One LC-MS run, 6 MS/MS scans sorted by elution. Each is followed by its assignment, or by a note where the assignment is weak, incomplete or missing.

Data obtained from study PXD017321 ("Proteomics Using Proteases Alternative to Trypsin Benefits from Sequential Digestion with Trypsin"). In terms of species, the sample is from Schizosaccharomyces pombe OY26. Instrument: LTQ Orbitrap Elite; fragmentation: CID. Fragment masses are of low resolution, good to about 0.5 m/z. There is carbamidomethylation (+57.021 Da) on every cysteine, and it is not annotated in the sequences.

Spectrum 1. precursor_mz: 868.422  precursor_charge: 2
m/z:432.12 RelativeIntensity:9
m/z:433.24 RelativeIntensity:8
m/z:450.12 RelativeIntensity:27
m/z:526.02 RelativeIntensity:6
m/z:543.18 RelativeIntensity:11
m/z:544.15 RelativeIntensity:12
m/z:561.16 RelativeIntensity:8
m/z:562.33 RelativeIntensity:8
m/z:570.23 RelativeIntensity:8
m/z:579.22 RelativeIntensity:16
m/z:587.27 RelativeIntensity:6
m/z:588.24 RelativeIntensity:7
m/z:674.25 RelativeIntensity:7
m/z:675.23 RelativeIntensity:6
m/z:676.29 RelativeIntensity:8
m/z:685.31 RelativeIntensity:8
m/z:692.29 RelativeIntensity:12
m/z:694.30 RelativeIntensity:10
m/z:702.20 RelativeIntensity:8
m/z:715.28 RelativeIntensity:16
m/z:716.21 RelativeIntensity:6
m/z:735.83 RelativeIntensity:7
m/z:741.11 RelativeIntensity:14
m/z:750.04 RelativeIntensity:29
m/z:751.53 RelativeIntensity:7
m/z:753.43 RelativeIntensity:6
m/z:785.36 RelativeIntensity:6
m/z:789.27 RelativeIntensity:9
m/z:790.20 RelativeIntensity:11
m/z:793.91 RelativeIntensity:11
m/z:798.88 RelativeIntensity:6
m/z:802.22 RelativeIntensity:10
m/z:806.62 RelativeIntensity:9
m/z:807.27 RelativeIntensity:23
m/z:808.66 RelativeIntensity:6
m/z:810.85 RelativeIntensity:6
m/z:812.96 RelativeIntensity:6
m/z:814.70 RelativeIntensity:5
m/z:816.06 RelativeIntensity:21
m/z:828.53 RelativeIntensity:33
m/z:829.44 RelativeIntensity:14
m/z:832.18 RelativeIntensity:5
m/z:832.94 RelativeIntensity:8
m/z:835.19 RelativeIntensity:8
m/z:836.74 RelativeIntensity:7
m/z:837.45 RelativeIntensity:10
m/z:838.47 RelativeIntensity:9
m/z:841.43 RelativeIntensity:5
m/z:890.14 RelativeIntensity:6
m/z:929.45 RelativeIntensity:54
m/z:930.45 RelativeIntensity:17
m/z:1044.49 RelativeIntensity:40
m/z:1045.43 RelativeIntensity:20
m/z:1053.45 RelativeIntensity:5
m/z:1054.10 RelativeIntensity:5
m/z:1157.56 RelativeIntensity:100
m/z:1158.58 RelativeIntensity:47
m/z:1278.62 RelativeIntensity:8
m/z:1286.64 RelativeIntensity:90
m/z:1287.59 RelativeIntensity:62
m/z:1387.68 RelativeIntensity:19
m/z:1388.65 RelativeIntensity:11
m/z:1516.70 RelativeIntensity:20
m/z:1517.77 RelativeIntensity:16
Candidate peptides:
  DTIQTRLTDLETENS | 0.99
Formula: C70H118N20O31
Organism: Schizosaccharomyces pombe
Residues whose order the peaks leave open: T2-Q4, T5-R6
Annotated peaks:
y4: 450.12
y5: 579.22
y6: 692.29
y7: 807.27
y11: 1278.62
y14(2+): 810.85
b6: 715.28
b7: 828.53
b8: 929.45
b9: 1044.49
b10: 1157.56
b11: 1286.64
b12: 1387.68
b12(2+): 694.30
b13: 1516.70
b14(2+): 816.06
y4-H2O: 432.12
y5-H2O: 561.16
y6-H2O: 674.25
y7-H2O: 789.27
y7-NH3: 790.20
b6 isotope: 716.21
b7 isotope: 829.44
b8 isotope: 930.45
b9 isotope: 1045.43
b10 isotope: 1158.58
b11 isotope: 1287.59
b13 isotope: 1517.77

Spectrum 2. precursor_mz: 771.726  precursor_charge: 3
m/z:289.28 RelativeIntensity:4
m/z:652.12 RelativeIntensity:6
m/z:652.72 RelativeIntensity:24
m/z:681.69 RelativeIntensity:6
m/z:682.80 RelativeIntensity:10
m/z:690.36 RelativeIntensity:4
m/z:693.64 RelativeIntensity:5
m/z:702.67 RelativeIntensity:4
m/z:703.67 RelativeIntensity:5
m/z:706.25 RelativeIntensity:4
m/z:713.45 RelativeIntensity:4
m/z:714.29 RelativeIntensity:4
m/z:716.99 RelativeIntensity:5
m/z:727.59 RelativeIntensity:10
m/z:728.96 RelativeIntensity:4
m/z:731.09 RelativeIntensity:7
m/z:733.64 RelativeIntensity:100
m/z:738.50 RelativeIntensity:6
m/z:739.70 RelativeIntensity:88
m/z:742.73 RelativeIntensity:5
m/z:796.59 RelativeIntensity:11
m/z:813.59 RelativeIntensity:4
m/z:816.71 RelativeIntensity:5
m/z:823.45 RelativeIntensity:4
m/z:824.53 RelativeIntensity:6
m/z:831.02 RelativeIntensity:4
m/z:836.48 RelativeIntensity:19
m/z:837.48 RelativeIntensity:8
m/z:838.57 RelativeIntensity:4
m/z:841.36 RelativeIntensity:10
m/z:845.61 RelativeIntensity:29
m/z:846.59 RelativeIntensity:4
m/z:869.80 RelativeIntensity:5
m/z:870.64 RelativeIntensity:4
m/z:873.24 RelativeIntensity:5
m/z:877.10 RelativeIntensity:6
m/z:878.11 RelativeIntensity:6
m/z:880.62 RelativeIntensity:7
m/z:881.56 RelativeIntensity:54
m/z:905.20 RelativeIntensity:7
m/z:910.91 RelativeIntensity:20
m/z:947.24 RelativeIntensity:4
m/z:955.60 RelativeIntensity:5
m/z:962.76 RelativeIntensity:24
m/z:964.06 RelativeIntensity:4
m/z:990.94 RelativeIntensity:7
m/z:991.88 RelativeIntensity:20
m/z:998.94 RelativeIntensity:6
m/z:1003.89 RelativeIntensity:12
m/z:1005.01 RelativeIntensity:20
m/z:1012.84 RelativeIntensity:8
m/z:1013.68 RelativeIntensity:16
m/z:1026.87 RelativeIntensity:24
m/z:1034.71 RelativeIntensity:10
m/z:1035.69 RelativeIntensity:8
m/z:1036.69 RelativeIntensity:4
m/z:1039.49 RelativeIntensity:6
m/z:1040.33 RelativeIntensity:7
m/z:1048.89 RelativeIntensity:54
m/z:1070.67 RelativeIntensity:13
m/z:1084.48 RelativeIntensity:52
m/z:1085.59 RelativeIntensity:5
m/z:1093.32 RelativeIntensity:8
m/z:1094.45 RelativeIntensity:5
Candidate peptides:
  DNEWGYSRRVVDLVAYTAAK | 0.90
Formula: C103H157N29O32
Organism: Schizosaccharomyces pombe
Residues whose order the peaks leave open: N2-E3, W4-D12, L13-V14, A15-Y16
Annotated peaks:
y3: 289.28
y8: 836.48
y17(3+): 652.72
y19(3+): 733.64
b12(2+): 739.70
b14(2+): 845.61
b16(2+): 962.76
b17(2+): 1012.84
b18(2+): 1048.89
b19(2+): 1084.48
b17-H2O(2+): 1003.89
y8 isotope: 837.48

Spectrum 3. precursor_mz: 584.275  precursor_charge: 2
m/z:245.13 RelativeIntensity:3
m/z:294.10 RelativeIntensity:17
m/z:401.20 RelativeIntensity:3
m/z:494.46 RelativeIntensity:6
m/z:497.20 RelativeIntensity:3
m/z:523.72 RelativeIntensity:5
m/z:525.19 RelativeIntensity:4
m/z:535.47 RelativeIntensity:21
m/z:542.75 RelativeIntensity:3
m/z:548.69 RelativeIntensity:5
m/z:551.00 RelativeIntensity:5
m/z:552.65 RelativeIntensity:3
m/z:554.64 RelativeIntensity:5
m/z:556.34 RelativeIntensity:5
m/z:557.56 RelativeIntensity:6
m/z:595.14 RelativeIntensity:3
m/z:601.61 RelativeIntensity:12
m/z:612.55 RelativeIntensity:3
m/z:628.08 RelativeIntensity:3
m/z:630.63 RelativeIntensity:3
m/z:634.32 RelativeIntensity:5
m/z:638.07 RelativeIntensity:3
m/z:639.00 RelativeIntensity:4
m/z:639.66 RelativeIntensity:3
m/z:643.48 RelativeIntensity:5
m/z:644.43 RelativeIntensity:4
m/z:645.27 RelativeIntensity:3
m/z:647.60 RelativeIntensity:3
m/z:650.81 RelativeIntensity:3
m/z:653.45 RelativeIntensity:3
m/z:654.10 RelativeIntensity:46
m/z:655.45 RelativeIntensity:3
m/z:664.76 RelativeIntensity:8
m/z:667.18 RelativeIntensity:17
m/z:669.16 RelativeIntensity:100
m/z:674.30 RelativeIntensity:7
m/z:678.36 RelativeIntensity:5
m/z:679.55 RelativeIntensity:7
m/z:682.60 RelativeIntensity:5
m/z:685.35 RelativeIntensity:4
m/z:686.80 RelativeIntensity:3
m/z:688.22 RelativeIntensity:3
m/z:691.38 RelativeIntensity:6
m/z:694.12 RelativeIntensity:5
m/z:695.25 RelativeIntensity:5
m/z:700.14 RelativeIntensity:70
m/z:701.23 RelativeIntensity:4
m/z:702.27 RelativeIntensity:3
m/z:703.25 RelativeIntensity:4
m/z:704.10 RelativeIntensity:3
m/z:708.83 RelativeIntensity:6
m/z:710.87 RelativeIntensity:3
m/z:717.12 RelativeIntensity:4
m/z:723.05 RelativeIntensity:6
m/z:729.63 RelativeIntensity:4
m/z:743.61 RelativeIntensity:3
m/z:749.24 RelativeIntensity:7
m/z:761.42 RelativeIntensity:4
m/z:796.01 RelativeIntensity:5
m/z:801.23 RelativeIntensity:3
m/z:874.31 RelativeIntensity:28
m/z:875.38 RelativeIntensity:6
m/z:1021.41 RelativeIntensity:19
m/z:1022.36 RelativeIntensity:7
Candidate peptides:
  DERWSSIFQ | 0.90
Formula: C52H74N14O17
Organism: Schizosaccharomyces pombe
Residues whose order the peaks leave open: D1-E2, W4-S5
Annotated peaks:
y2: 294.10
b2: 245.13
b3: 401.20
b5: 674.30
b6: 761.42
b7: 874.31
b8: 1021.41
y6-H2O: 749.24
b7 isotope: 875.38
b8 isotope: 1022.36

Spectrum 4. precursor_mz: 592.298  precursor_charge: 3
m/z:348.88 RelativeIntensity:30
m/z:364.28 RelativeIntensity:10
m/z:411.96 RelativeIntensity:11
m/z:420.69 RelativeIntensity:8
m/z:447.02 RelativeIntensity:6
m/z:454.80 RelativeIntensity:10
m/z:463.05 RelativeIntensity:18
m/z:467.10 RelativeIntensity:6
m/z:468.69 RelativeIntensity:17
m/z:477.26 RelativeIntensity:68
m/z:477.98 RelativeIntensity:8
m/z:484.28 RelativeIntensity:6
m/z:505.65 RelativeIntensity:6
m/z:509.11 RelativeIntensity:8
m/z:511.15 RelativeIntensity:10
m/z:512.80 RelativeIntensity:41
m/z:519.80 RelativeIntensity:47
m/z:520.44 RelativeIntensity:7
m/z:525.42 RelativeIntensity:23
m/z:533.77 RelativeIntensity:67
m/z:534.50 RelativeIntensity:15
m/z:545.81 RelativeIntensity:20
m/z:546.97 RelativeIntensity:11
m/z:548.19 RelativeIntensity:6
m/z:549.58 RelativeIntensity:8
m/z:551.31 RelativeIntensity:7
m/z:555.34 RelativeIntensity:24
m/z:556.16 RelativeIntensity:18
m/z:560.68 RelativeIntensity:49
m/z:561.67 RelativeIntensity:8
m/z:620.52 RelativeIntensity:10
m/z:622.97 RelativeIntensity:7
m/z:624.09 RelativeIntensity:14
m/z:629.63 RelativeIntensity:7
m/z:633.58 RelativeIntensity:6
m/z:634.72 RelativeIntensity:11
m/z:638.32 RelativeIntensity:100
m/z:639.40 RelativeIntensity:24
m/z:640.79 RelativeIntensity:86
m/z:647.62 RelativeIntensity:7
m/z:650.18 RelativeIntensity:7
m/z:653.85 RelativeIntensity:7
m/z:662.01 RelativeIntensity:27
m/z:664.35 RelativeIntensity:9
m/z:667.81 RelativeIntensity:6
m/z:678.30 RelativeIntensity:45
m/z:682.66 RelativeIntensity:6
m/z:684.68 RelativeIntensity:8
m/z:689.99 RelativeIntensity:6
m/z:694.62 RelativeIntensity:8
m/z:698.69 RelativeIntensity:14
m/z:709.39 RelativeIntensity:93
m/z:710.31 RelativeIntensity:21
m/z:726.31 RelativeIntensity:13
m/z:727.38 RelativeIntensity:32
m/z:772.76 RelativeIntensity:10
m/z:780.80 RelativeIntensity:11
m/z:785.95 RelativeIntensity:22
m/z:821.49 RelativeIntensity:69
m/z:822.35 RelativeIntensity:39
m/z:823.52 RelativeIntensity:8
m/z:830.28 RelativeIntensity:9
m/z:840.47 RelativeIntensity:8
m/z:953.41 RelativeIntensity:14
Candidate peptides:
  DM(ox)HNLVNILAGKTFAD | 0.99
Formula: C77H123N21O25S
Organism: Schizosaccharomyces pombe
Residues whose order the peaks leave open: D1-V6, G11-K12, T13-F14
Annotated peaks:
y6: 638.32
y7: 709.39
y8(2+): 411.96
b6: 726.31
b7: 840.47
b7(2+): 420.69
b8: 953.41
b8(2+): 477.26
b9(2+): 533.77
b12(2+): 662.01
b14(2+): 785.95
b15(2+): 821.49
y6 isotope: 639.40
y7 isotope: 710.31

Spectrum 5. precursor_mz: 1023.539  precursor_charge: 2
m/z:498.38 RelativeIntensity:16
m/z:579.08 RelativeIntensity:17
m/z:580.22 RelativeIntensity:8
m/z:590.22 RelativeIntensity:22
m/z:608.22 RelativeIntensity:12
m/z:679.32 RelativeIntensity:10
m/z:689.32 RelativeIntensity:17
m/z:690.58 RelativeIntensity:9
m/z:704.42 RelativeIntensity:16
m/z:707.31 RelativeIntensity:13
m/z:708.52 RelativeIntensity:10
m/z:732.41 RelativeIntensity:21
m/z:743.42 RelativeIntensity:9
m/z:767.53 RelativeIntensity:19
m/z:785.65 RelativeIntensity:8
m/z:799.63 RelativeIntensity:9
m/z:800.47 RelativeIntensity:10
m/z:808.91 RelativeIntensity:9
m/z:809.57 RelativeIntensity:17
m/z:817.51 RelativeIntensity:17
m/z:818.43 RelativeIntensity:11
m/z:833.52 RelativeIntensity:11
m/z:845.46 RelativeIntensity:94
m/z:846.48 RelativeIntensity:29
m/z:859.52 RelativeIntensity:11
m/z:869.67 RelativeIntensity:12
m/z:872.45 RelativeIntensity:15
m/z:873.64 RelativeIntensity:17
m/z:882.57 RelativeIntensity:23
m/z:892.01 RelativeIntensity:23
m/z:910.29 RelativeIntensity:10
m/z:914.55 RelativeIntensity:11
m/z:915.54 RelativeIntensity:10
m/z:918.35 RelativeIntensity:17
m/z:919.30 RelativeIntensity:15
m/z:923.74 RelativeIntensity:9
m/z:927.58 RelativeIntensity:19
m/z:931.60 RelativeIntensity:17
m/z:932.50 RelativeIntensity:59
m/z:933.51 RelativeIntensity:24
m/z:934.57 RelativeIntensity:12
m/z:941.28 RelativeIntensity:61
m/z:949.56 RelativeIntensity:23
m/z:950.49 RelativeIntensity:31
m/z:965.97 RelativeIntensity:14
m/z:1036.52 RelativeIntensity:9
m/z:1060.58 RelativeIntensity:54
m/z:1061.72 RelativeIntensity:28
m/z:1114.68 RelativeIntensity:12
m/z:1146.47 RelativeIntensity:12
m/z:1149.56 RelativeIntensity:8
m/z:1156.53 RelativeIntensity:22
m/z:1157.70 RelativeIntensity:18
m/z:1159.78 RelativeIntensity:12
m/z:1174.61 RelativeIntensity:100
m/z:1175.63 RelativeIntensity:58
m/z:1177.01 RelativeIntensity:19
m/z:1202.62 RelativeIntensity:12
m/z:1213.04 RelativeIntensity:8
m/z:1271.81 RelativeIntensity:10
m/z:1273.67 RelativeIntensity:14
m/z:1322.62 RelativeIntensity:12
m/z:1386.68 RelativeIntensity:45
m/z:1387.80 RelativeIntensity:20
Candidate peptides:
  DLIRSFLSKNPDFTFVF | 0.99
Formula: C98H144N22O26
Organism: Schizosaccharomyces pombe
Residues whose order the peaks leave open: L2-R4, S5-F6, F13-V16
Annotated peaks:
y7: 872.45
y16(2+): 965.97
b4: 498.38
b6: 732.41
b7: 845.46
b8: 932.50
b9: 1060.58
b10: 1174.61
b11: 1271.81
b12: 1386.68
b16(2+): 941.28
b8-H2O: 914.55
b10-H2O: 1156.53
a6: 704.42
a7: 817.51
b7 isotope: 846.48
b8 isotope: 933.51
b9 isotope: 1061.72
b10-H2O isotope: 1157.70
b10 isotope: 1175.63
b12 isotope: 1387.80

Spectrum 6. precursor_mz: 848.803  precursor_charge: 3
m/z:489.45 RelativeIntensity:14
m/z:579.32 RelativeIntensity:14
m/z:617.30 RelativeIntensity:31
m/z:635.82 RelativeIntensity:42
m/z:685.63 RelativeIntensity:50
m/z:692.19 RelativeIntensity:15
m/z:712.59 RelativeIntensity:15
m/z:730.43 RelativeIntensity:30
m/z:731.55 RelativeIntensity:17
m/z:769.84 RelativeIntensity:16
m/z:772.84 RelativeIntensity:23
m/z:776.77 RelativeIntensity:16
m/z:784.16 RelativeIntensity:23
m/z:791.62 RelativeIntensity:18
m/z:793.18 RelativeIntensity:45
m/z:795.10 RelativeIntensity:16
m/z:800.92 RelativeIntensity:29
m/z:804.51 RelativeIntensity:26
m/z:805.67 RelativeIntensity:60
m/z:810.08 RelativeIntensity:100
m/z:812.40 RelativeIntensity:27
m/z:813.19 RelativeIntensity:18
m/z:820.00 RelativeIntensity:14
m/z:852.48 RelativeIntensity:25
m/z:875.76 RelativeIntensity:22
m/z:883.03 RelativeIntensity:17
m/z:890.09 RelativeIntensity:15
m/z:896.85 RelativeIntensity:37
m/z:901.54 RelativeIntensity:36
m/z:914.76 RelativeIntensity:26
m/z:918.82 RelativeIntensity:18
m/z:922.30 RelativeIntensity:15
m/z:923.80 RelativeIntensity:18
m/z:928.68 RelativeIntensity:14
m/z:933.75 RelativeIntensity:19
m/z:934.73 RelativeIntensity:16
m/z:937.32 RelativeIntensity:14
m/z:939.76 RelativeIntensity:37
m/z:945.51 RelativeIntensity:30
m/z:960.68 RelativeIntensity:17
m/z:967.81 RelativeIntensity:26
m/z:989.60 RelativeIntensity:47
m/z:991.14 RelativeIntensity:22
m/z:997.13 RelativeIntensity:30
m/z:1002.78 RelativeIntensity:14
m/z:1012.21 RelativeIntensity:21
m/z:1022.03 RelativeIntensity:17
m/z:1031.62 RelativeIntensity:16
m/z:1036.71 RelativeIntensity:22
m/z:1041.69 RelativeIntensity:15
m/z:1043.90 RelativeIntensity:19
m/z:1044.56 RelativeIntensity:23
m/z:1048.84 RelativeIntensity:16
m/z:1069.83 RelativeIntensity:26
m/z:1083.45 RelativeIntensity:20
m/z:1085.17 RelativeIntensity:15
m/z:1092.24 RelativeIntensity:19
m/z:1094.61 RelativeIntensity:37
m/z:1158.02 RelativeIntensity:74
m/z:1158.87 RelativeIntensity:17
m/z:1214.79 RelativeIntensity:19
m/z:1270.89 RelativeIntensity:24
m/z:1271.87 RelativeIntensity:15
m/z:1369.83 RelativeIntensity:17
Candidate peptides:
  DTTSEALRAVLLVQSLPDFEKLV | 0.65
  IGILNTLSTMILSLENTVDVLRE | 0.15
Different peptides fit this precursor.
Annotated peaks for the first candidate:
y8: 960.68
y14(2+): 800.92
b9: 945.51
b12: 1270.89
b13(2+): 685.63
b15(2+): 793.18
b21(2+): 1158.02
b22(3+): 810.08
b9-NH3: 928.68
y5 or b12(2+): 635.82
b12 isotope: 1271.87